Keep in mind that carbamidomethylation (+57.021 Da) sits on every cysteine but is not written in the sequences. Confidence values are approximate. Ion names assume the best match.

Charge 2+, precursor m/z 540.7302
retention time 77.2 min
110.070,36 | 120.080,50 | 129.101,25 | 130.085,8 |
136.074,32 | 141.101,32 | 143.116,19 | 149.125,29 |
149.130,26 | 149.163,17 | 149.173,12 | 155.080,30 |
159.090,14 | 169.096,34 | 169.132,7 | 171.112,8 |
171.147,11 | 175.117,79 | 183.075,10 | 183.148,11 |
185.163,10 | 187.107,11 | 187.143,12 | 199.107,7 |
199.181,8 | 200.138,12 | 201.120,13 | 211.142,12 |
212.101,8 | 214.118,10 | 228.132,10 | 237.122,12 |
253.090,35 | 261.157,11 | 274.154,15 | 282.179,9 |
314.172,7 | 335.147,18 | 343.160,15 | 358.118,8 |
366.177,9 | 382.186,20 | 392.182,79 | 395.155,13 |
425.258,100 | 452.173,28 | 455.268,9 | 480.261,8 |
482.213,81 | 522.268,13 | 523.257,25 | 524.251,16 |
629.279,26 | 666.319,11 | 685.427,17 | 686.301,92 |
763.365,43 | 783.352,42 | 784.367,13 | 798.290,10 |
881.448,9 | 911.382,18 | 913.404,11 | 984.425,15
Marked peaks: 120.080 [imm F]; 155.080 [a2]; 175.117 [y1]; 183.075 [b2]; 335.147 [y2]; 392.182 [y6 2+]; 395.155 [b4]; 452.173 [b5]; 482.213 [y3]; 629.279 [y4]; 686.301 [y5]; 783.352 [y6]
Candidate sequences:
  (pyro)-QADPGFFCR (near certain, 99%)
Modified residues: cyclisation to pyroglutamate on the N-terminus; Molecular formula: C48H65N13O14S; Monoisotopic mass: 1079.4495 Da; Protein's organism: Homo sapiens; Neutral mass: 1079.446 Da

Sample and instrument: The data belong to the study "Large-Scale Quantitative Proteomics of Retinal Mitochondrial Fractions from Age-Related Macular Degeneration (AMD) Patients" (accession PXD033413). Taxon: Homo sapiens. Recorded for this sample: material: retinal pigment epithelium, organelle-enriched fraction; clinical group: no AMD (Minnesota Grading System stage 1). Enzyme: trypsin. Instrument of acquisition: Orbitrap Fusion Lumos.